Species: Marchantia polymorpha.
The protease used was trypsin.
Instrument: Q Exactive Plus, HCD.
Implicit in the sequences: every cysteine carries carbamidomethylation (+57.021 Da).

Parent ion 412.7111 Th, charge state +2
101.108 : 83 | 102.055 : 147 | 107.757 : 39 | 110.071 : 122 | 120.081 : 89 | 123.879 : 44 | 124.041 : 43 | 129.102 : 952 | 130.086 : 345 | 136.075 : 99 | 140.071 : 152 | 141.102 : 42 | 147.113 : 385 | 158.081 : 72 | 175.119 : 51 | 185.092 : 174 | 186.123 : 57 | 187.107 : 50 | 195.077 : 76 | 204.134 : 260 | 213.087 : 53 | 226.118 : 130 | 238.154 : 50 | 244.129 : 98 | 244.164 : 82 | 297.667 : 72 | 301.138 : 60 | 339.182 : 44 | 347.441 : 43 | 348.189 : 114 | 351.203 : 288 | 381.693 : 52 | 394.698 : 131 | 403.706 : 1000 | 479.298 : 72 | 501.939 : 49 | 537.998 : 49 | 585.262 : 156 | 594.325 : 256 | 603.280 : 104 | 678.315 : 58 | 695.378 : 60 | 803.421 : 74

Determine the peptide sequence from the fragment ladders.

The precursor at m/z 412.7111, charge 2+, has a neutral mass of 823.408 Da.

y series, read from the C-terminus, starting from water plus a proton (19.018):
y1 147.113: +128.095 = K
y2 204.134: +57.021 = G
y3 351.203: +147.069 = F
y4 479.298: +128.095 = K
y5 594.325: +115.027 = D
y6 695.378: +101.053 = T
MH+ exceeds the last y ion by 129.04, corresponding to E

The peptide in the match is ETDKFGK, at 823.408 Da by calculation.

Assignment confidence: near certain, 99%
Marked peaks:
| m/z | ion |
|---|---|
| 101.11 | immonium K |
| 102.06 | a1 |
| 120.08 | immonium F |
| 129.10 | y1-H2O |
| 130.09 | y1-NH3 |
| 147.11 | y1 |
| 186.12 | y2-H2O |
| 187.11 | y2-NH3 |
| 204.13 | y2 |
| 213.09 | b2-H2O |
| 244.13 | internal DK |
| 297.67 | y5²⁺ |
| 339.18 | y6-H2O²⁺ |
| 348.19 | y6²⁺ |
| 351.20 | y3 |
| 403.71 | precursor-H2O²⁺ |
| 479.30 | y4 |
| 594.33 | y5 |
| 603.28 | b5-H2O |
| 678.32 | b6 |
| 695.38 | y6 |